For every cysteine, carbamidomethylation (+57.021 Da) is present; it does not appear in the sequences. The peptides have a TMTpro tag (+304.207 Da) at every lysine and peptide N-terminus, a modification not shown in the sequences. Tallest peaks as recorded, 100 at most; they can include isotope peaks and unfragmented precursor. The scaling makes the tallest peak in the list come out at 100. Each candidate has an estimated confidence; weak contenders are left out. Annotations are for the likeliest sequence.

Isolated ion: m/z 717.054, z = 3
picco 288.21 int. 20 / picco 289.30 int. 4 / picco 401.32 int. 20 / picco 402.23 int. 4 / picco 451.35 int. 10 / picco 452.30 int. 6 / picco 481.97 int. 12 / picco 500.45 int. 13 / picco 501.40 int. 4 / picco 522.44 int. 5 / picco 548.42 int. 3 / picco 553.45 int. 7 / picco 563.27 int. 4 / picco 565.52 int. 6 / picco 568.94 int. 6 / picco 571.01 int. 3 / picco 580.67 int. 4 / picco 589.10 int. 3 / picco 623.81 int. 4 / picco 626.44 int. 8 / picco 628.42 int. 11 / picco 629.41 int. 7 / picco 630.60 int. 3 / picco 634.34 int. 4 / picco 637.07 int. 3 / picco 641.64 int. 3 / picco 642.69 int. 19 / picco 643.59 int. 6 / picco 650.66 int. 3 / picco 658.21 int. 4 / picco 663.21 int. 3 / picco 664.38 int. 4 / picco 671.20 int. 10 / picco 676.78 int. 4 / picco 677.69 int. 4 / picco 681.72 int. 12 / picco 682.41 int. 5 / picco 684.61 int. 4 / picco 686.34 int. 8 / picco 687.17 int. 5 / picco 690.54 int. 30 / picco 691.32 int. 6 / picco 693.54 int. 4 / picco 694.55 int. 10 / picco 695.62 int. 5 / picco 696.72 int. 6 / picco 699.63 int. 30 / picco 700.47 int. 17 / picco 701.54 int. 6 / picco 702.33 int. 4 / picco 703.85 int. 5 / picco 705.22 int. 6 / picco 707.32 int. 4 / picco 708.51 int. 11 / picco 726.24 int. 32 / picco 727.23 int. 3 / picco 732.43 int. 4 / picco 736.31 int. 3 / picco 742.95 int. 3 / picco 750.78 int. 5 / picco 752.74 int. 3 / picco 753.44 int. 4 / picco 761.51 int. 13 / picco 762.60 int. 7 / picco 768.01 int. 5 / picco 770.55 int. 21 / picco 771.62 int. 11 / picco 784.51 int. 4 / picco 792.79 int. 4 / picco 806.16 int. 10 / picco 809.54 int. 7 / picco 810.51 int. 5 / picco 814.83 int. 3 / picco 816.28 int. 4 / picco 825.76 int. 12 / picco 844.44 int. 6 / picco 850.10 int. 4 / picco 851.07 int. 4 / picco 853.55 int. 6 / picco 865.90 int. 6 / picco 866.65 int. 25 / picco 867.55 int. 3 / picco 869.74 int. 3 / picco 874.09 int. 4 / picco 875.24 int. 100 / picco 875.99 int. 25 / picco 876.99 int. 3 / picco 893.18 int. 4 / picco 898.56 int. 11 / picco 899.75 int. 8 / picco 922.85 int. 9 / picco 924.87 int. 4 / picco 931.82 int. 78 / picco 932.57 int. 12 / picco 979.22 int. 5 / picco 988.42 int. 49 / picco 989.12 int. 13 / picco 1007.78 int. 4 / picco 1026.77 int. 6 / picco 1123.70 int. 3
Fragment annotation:
y2 288.21
y3 401.32
y3 isotope 402.23
y4 500.45
y4 isotope 501.40
b8²⁺ 626.44
y5 628.42
y11²⁺ 642.69
y12²⁺ 671.20
b9²⁺ 690.54
b3 694.55
b3 isotope 695.62
y6 699.63
y6 isotope 700.47
b10²⁺ 726.24
b11²⁺ 761.51
y7 770.55
y7 isotope 771.62
b4 809.54
b12²⁺ 825.76
b13²⁺ 875.24
y8 898.56
b14²⁺ 931.82
b15²⁺ 988.42
Sequence: FLEDGPCQQAAQVLIR (confident)
Mods: only the fixed ones
Elemental formula: C88[13C]7H154N24[15N]2O28S
Calculated monoisotopic mass: 2148.1322 Da
Explained intensity: 55%
Backbone bonds with an ion: 11 of 15
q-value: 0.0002
From protein: PH-interacting protein (PHIP, Q8WWQ0)
Position in protein: 22-37
Organism: Homo sapiens
Precursor neutral mass: 2148.140 Da
Residues whose order the peaks leave open: F1-E3, P6-Q8

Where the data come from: The biological source of the sample is Homo sapiens. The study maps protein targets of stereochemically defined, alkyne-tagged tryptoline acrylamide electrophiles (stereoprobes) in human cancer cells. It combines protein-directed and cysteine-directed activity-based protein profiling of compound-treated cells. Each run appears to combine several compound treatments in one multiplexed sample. Experimental condition: strain: Ramos; material: cells. Protein digestion was performed with trypsin. Tandem mass spectra were obtained by CID. The fragment scans are low resolution (about ±0.5 m/z).